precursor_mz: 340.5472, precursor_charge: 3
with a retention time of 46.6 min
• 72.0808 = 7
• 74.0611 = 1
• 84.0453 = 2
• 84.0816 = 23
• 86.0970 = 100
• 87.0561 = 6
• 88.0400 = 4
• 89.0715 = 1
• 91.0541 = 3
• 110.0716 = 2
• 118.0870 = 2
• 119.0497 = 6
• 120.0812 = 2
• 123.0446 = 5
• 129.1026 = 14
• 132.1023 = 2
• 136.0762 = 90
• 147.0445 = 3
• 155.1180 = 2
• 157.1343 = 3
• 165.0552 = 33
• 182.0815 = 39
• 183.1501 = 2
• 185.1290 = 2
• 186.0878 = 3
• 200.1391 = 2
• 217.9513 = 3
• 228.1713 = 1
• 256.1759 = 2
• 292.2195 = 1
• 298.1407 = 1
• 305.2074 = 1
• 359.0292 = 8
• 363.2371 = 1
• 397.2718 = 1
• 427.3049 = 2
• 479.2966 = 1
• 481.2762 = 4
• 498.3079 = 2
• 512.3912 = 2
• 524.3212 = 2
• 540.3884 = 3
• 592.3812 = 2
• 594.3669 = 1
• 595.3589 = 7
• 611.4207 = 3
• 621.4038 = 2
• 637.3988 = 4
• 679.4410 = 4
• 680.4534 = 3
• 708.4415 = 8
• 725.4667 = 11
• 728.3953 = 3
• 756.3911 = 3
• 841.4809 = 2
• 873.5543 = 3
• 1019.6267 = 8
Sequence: KVKAIANLY (prob. 99%)
Modified residues: none
Molecular formula: C48H82N12O12
Intensity explained: 68%
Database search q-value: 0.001
Protein's organism: Homo sapiens
Order not fixed by the main ion series: K1-V2, K3-A4
Peaks accounted for: [(72.0808, "immonium V"), (84.0816, "immonium K-NH3"), (86.0970, "immonium L/I"), (87.0561, "immonium N"), (136.0762, "immonium Y"), (157.1343, "int. AI-CO"), (182.0815, "y1+"), (185.1290, "int. AI"), (186.0878, "int. AN"), (200.1391, "int. KA"), (228.1713, "b2+"), (363.2371, "b7++"), (427.3049, "b4+"), (512.3912, "a5+"), (540.3884, "b5+"), (611.4207, "b6+"), (708.4415, "b7-NH3+"), (725.4667, "b7+"), (1019.6267, "parent+")]

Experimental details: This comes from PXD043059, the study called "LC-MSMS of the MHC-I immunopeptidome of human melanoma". Taxonomy: Homo sapiens. Sample details: extract: MHC class I immunoprecipitated peptides. The peptides were analyzed without enzymatic digestion. Recorded on orbitrap.